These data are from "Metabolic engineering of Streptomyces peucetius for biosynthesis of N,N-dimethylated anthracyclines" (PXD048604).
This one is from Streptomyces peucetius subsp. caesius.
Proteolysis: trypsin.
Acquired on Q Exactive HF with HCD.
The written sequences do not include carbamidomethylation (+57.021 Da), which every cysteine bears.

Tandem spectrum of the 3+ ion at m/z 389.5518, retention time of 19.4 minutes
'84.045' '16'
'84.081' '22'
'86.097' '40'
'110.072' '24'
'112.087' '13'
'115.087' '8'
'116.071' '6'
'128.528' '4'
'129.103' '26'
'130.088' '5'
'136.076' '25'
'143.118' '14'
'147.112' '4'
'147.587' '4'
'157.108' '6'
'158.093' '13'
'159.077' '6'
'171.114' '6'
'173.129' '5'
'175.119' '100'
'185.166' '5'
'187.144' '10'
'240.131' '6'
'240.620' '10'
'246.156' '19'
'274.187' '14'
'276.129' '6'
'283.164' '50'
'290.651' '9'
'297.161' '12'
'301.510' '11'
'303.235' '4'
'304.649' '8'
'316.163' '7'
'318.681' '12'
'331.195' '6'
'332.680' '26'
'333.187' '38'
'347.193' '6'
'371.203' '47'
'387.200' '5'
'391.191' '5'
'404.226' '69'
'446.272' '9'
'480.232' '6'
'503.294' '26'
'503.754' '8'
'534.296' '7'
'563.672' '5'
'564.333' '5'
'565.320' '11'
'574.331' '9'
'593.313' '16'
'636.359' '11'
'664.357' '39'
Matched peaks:
m/z 84.05: immonium E-H2O
m/z 86.10: immonium L/I
m/z 110.07: immonium H
m/z 112.09: immonium R-NH3
m/z 143.12: internal GL-CO
m/z 147.59: b2²⁺
m/z 157.11: y1-H2O
m/z 158.09: y1-NH3
m/z 159.08: internal GT
m/z 171.11: internal GL
m/z 175.12: y1
m/z 240.62: b4²⁺
m/z 297.16: b5²⁺
m/z 316.16: y3-NH3
m/z 332.68: b6²⁺
m/z 333.19: y3
m/z 387.20: y4-NH3
m/z 404.23: y4
m/z 480.23: b4
m/z 503.29: y5
m/z 565.32: a5
m/z 574.33: y6
m/z 593.31: b5
m/z 636.36: a6
m/z 664.36: b6
Assignment: HREGLAVAGTR [0.99]
Chemical formula: C48H83N19O15
Theoretical neutral mass: 1165.6316 Da
Precursor mass error: +1.7 ppm
Backbone bonds with an ion: 7 of 10
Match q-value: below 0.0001
From protein: D-2-hydroxyacid dehydrogenase (OGH68_12840, A0ABY6I5K0)
Residues: 130-140
Order not shown by the fragments: H1-R2, E3-G4, G9-T10